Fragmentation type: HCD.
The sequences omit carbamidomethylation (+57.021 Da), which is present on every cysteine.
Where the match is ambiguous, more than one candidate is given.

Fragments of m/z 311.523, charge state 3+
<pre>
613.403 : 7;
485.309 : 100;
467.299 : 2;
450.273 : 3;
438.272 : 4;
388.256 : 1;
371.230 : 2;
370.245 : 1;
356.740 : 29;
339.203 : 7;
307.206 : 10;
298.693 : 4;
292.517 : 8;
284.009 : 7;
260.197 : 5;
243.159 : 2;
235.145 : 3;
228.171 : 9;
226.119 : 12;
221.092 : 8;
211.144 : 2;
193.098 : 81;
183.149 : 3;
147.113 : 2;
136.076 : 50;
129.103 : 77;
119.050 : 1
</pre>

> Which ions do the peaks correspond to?
147.113: y1 +K
260.197: y2 +I
388.256: y3 +Q
485.309: y4 +P
243.159: y4++
613.403: y5 +K
307.206: y5++
356.740: y6++ +V
438.272: y7++ +Y
292.517: y7+++
221.092: b2 +GY
129.103: y1-H2O
370.245: y3-H2O
371.230: y3-NH3
467.299: y4-H2O
298.693: y5-NH3++
193.098: a2
226.119: PQ internal
228.171: VK internal
339.203: PQI internal
136.076: immonium Y

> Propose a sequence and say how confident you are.
GYVKPQIK
Certainty: confident